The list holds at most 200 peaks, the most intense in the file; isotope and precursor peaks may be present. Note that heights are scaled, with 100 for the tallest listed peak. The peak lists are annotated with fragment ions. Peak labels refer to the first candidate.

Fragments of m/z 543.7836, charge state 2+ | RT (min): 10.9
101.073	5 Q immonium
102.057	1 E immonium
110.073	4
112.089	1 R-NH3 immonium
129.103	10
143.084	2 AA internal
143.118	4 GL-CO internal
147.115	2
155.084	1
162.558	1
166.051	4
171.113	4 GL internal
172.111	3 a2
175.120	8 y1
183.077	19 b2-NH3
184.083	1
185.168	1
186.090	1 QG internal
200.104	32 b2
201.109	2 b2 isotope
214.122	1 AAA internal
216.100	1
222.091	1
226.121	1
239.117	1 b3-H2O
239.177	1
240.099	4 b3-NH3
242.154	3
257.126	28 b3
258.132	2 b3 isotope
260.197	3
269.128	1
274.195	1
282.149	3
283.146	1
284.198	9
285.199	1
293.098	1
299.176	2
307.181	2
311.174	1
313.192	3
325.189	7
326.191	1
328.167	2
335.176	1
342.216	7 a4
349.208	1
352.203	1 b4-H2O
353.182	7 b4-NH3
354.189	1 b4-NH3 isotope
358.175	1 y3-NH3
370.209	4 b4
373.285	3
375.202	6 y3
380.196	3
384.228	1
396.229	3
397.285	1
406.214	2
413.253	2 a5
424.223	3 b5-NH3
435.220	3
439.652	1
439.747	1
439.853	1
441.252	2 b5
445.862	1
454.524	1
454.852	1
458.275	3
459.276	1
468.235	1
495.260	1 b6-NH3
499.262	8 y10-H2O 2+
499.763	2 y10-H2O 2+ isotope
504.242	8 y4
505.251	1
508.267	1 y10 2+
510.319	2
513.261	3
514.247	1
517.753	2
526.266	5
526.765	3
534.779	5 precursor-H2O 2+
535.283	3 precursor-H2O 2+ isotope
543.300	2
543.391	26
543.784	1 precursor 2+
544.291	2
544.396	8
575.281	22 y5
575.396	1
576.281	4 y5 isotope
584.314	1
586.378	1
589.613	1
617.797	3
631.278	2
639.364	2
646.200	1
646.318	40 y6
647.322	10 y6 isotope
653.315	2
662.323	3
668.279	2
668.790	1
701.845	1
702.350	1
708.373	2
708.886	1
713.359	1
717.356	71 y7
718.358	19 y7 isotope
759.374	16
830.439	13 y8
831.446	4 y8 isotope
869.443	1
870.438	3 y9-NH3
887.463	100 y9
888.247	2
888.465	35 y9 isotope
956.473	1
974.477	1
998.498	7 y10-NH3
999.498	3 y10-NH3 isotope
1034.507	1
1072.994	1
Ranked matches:
1) AQGLAAAEAER | near certain
Molecular formula: C44H75N15O17
Monoisotopic mass: 1085.5465 Da
Share of listed intensity explained: 72%
Bond coverage: 9 of 10
Neutral mass: 1085.553 Da

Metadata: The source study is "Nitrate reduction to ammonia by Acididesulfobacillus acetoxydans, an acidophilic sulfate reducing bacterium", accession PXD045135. Species of origin: Acididesulfobacillus acetoxydans. Protein cleavage by trypsin. Data were collected with HCD fragmentation on Orbitrap Exploris 480.